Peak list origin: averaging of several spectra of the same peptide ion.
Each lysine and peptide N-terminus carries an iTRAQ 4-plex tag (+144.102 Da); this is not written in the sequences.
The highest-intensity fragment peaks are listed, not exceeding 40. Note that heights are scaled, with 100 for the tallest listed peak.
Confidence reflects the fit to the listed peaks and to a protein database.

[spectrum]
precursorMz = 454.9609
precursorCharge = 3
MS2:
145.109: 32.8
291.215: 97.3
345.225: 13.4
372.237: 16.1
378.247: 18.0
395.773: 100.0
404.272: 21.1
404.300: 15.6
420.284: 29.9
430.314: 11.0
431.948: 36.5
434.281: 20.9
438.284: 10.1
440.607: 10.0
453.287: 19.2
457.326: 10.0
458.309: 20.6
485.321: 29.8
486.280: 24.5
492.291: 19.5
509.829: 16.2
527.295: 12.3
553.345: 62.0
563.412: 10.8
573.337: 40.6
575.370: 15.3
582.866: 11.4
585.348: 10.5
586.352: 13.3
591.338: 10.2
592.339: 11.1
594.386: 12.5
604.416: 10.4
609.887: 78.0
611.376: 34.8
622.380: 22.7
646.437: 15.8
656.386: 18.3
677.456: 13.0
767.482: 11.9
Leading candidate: LSIDINKK
Probability correct: 99%
Competing matches: none close
Mods: only the fixed ones; Elemental formula: C53[13C]9H111N14[15N]3O16; Monoisotopic mass: 1361.8608 Da; Intensity explained: 44%
Ions assigned: 291.215 y1 | 563.412 y2 | 677.456 y3 | 395.773 y4²⁺ | 453.287 y5²⁺ | 509.829 y6²⁺ | 553.345 y7²⁺ | 345.225 b2 | 458.309 b3 | 573.337 b4 | 430.314 a3 | 145.109 whole tag

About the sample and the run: The sample was obtained from Plasmodium falciparum. These are HCD spectra.